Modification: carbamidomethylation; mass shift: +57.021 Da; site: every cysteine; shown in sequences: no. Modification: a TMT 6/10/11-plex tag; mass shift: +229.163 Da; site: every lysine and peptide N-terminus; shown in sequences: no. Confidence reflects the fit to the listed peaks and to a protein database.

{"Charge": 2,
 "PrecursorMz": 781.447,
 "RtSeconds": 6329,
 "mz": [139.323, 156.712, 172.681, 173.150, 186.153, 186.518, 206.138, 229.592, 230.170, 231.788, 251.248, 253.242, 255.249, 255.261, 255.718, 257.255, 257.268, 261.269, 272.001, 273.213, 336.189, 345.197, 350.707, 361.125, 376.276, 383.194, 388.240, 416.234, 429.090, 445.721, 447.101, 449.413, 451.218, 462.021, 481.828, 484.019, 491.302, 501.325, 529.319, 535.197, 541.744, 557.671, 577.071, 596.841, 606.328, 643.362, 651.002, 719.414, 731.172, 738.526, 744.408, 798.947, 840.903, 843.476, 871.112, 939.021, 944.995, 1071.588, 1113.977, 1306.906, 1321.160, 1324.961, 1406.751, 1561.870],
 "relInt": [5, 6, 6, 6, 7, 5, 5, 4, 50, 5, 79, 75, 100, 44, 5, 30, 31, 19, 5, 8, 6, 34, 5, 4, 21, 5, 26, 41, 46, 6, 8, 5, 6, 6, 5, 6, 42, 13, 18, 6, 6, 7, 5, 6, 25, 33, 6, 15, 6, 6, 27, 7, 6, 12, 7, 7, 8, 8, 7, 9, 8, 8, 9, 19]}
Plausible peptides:
- DAINTVIN(+0.98)DK | very high
Mods: deamidation on N8 | Calculated mass: 1560.8765 Da | Bonds covered: 9 of 9 | Organism: Cyprinodon variegatus | Measured neutral mass: 1560.879 Da | Order not shown by the fragments: none
What each peak is:
| m/z | ion |
|---|---|
| 230.170 | intact tag |
| 491.302 | y2 |
| 416.234 | b2 |
| 345.197 | b1 |
| 643.362 | b4 |
| 744.408 | b5 |
| 388.240 | a2 |
| 606.328 | y3 |
| 376.276 | y1 |
| 529.319 | b3 |
| 719.414 | y4 |
| 501.325 | a3 |
| 843.476 | b6 |
| 1071.588 | b8 |

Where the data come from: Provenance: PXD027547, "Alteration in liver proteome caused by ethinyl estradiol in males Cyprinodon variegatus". The analysed material came from Cyprinodon variegatus. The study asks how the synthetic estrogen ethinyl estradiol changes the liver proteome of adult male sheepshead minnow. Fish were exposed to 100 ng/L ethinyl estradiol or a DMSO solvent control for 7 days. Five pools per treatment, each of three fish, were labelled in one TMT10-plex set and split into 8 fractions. Experimental condition: run type: fraction series; material: liver; sex: male; TMT mix: 5 ethinyl estradiol 100 ng/L pools and 5 solvent control (DMSO) pools; time: 7 days exposure. The digestion used trypsin. Measured on LTQ Orbitrap Elite.